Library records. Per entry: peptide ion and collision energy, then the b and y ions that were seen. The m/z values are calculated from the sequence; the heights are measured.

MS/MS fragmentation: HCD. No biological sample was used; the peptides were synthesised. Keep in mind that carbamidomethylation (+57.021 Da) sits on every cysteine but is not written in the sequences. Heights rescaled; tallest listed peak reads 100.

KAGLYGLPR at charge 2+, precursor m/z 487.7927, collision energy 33
175.119	4	y1
200.139	6	b2
257.161	2	b3
272.172	8	y2
370.245	4	b4
385.256	2	y3
442.277	21	y4
533.308	1	b5
605.341	46	y5
703.414	3	b7
718.425	10	y6
775.446	87	y7
846.483	100	y8

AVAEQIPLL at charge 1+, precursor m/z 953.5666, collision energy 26
171.113	1	b2
242.150	6	b3
342.239	25	y3
371.193	13	b4
455.323	10	y4
499.251	51	b5
583.381	1	y5
612.335	100	b6
709.388	4	b7
822.472	5	b8

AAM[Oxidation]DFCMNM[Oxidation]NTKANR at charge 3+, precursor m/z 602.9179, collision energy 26
143.081	14	b2
175.119	4	y1
289.162	2	y2
290.117	11	b3
360.199	8	y3
405.144	9	b4
425.714	4	y7^2
482.735	13	y8^2
488.294	4	y4
548.255	30	y9^2
552.212	5	b5
589.342	3	y5
628.271	74	y10^2
701.805	58	y11^2
703.385	3	y6
712.243	1	b6
759.318	100	y12^2
832.836	47	y13^2
868.355	3	y14^2
964.463	4	y8
1095.503	2	y9

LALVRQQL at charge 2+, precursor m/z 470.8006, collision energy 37
132.102	5	y1
185.128	47	b2
298.213	5	b3
388.219	2	y3
544.320	26	y4
553.382	5	b5
643.389	66	y5
681.441	2	b6
756.473	100	y6
809.499	2	b7
827.510	70	y7

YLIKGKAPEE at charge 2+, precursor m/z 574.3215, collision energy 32
148.060	8	y1
277.103	4	y2
277.155	100	b2
374.156	75	y3
379.706	21	y7^2
387.747	1	b7^2
390.239	8	b3
436.248	32	y8^2
445.193	23	y4
492.790	20	y9^2
500.795	15	b9^2
518.334	1	b4
573.288	6	y5
575.355	2	b5
630.309	72	y6
703.450	7	b6
758.404	99	y7
774.487	24	b7
871.488	61	y8
984.572	5	y9
1000.583	1	b9

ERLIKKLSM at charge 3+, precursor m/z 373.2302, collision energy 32
150.058	95	y1
237.090	30	y2
286.151	82	b2
384.758	28	b6^2
399.235	100	b3
441.300	50	b7^2
478.269	30	y4
484.816	40	b8^2
494.820	6	y8^2
512.319	48	b4
606.364	39	y5
640.414	54	b5
768.509	25	b6